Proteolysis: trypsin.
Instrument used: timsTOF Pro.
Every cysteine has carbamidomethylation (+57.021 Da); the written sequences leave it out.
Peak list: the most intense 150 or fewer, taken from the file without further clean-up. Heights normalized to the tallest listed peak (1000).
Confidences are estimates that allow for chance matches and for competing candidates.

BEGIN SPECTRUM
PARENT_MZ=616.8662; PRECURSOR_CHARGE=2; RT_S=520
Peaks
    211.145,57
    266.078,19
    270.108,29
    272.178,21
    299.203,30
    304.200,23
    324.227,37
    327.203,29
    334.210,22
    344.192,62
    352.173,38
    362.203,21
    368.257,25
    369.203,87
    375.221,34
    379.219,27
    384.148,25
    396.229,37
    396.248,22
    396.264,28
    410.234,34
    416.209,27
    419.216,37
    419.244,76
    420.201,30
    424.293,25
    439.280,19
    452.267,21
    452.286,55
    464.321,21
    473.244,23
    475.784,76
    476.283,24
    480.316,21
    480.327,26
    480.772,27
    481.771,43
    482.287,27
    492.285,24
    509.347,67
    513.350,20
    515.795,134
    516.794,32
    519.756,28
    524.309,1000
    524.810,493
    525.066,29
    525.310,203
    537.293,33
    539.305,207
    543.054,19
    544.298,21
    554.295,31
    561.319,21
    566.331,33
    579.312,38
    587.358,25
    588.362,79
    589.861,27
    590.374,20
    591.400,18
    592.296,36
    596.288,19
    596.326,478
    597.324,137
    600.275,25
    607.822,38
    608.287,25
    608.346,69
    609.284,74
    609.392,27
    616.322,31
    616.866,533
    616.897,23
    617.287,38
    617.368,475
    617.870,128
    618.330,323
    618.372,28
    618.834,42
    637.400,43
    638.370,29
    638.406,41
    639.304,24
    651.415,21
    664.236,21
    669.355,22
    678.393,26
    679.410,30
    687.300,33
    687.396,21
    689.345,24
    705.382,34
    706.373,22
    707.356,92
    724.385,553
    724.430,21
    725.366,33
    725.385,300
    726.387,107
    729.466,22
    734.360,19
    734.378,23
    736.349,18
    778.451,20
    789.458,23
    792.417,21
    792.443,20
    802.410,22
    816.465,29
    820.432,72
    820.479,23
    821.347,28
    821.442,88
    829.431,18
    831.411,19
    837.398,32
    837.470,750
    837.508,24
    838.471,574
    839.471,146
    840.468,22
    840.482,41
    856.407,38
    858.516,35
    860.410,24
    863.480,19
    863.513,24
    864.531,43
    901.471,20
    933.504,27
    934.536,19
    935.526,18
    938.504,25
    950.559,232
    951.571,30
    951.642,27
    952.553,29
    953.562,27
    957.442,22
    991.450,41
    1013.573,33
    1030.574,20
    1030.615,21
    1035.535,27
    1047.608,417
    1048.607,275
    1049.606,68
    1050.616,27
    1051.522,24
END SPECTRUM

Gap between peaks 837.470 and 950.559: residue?
The interval measures 113.089 and matches leucine or isoleucine (L/I), residue mass 113.084.

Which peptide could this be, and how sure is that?
1. GKPILQGGIHGR (prob. 99%)

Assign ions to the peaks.
211.145: PI internal | 352.173: y3-NH3 | 369.203: y3 | 396.264: b4 | 419.244: y8²⁺ | 452.286: PILQ internal | 475.784: y9²⁺ | 476.283: y9²⁺ isotope | 482.287: y4 | 492.285: b10-H2O²⁺ | 509.347: b5 | 515.795: y10-NH3²⁺ | 524.309: y10²⁺ | 524.810: y10²⁺ isotope | 525.310: y10²⁺ 2nd isotope | 539.305: y5 | 566.331: PILQGG internal | 579.312: y6-NH3 | 588.362: y11²⁺ | 596.326: y6 | 597.324: y6 isotope | 608.346: precursor-NH3²⁺ | 616.866: precursor²⁺ | 617.368: precursor²⁺ isotope | 617.870: precursor²⁺ 2nd isotope | 618.372: precursor²⁺ 3rd isotope | 637.400: b6 | 707.356: y7-NH3 | 724.385: y7 | 725.385: y7 isotope | 726.387: y7 2nd isotope | 820.432: y8-NH3 | 837.470: y8 | 838.471: y8 isotope | 839.471: y8 2nd isotope | 840.468: y8 3rd isotope | 840.482: y8 3rd isotope | 864.531: b9 | 950.559: y9 | 1030.574: y10-NH3 | 1047.608: y10 | 1048.607: y10 isotope | 1049.606: y10 2nd isotope | 1050.616: y10 3rd isotope

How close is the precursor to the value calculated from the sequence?
Since the calculated m/z is 616.8647, the error works out to +2.4 ppm.